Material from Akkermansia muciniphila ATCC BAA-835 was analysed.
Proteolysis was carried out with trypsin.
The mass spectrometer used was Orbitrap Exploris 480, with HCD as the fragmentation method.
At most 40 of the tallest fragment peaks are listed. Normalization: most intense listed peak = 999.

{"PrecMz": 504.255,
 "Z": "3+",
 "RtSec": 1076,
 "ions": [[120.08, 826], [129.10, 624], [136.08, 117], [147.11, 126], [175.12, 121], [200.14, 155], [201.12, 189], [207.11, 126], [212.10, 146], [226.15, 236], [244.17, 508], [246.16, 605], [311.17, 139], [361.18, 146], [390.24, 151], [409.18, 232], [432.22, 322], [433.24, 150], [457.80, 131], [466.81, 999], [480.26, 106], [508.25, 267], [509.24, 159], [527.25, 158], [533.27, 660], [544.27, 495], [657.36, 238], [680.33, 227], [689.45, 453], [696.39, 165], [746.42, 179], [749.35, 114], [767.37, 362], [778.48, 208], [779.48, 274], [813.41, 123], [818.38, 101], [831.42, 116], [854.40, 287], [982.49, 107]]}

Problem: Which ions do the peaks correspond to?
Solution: y1 at 175.12 | y2 at 246.16 | y3 at 361.18 | y4 at 432.22 | y5 at 533.27 | y6 at 680.33 | y7 at 767.37 | y8 at 854.40 | b2 at 200.14 | b5 at 544.27 | b6 at 657.36 | b8 at 831.42 | y7-H2O at 749.35 | b5-NH3 at 527.25 | b8-H2O at 813.41 | IS internal at 201.12 | immonium F at 120.08

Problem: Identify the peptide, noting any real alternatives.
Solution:
#1 KASEQISSFTADAR	0.99

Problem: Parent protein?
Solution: Mammalian cell entry related domain protein (Amuc_0161, B2ULW1), residues 266 to 279.